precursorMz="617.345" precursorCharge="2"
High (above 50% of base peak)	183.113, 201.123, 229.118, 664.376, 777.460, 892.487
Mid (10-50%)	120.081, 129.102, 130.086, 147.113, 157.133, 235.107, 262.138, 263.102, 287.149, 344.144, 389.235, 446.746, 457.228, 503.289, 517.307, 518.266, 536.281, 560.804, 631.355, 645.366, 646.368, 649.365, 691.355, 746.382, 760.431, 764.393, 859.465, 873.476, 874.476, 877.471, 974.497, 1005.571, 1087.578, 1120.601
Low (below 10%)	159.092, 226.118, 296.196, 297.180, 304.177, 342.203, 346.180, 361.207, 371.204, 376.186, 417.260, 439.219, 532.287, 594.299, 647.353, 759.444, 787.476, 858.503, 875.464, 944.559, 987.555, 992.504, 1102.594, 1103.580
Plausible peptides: {"LDLDLFRVDK": 0.99}
Formula: C56H92N14O17; Theoretical neutral mass: 1232.6765 Da; Bonds covered: 9 of 9; Neutral mass: 1232.675 Da
Interpreted peaks:
  120.08 F immonium
  129.10 y1-H2O
  130.09 y1-NH3
  147.11 y1
  201.12 a2
  229.12 b2
  262.14 y2
  304.18 FR internal
  342.20 b3
  344.14 DLD internal
  361.21 y3
  371.20 RVD internal
  376.19 DLF internal
  389.24 y6(2+)
  417.26 LFR internal
  439.22 b4-H2O
  446.75 y7(2+)
  457.23 b4
  503.29 y8(2+)
  517.31 y4
  532.29 DLFR internal
  560.80 y9(2+)
  646.37 y5-H2O
  647.35 y5-NH3
  664.38 y5
  759.44 y6-H2O
  760.43 y6-NH3
  777.46 y6
  873.48 b7
  874.48 y7-H2O
  875.46 y7-NH3
  892.49 y7
  987.56 y8-H2O
  1005.57 y8
  1087.58 b9
  1102.59 y9-H2O
  1103.58 y9-NH3
  1120.60 y9

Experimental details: The sample was prepared from Homo sapiens. Fragmented by HCD.